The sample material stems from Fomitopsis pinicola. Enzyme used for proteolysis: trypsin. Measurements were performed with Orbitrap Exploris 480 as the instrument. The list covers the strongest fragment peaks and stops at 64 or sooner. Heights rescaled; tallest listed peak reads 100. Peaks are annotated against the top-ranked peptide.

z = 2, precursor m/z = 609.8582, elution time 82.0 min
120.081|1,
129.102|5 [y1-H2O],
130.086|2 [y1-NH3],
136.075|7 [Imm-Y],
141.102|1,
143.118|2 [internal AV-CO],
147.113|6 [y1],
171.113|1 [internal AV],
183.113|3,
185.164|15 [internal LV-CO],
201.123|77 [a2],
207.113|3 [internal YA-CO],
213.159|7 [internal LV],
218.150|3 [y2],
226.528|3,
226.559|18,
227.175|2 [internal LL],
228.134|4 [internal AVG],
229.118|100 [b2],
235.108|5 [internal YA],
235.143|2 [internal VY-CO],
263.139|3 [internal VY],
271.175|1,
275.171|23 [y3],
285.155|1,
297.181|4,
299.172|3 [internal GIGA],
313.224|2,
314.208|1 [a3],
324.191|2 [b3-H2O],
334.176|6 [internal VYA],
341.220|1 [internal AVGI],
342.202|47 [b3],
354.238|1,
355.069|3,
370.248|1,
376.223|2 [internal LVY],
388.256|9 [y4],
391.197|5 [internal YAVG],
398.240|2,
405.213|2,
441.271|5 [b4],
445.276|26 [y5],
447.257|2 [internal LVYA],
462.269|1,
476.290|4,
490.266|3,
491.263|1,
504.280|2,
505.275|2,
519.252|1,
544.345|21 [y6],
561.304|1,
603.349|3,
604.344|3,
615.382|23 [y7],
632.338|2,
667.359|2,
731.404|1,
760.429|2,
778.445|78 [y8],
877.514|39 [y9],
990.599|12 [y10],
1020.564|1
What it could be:
- DLLVYAVGIGAK - 99%
Modified residues: none
Molecular formula: C57H95N13O16
Error: -0.1 ppm
Explained intensity: 88%
Bond coverage: 10 of 11
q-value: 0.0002
Residues whose order the peaks leave open: D1-L2